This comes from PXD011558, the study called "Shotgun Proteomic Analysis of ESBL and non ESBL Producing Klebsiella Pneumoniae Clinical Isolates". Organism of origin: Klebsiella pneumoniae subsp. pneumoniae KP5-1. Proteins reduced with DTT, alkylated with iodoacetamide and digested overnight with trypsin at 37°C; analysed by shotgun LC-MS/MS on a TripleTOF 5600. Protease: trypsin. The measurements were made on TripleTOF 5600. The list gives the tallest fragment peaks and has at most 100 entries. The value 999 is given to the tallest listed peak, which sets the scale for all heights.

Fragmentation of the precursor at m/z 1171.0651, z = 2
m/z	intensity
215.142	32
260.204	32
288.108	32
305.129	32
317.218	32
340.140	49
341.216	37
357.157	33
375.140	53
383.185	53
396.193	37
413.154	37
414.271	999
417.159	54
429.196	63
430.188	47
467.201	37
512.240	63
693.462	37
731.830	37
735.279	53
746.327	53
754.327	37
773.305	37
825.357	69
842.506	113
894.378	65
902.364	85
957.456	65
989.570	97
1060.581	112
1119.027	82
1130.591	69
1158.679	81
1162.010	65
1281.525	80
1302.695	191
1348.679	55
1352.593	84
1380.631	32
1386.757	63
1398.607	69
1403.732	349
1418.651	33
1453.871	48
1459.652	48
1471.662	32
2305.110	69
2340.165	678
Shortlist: {"EIDATC[Carbamidomethyl]TFTNQAFDSLIPGLK": 0.90}
PTMs: carbamidomethylation on C6
Formula: C103H161N25O35S
Precursor mass error: -6.5 ppm
Intensity explained: 51%
Bond coverage: 9 of 20
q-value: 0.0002
Measured neutral mass: 2340.116 Da
Stretches of unproven order: E1-A4, T5-F8, N10-Q11, D14-I17, L20-K21
Identified fragments:
260.204  y2
317.218  y3
414.271  y4
842.506  y8
989.570  y9
1060.581  y10
1302.695  y12
1403.732  y13
429.196  b4
1281.525  b11
1352.593  b12
1386.757  y13-NH3
340.140  b3-H2O
512.240  b5-H2O
773.305  b7-H2O
215.142  a2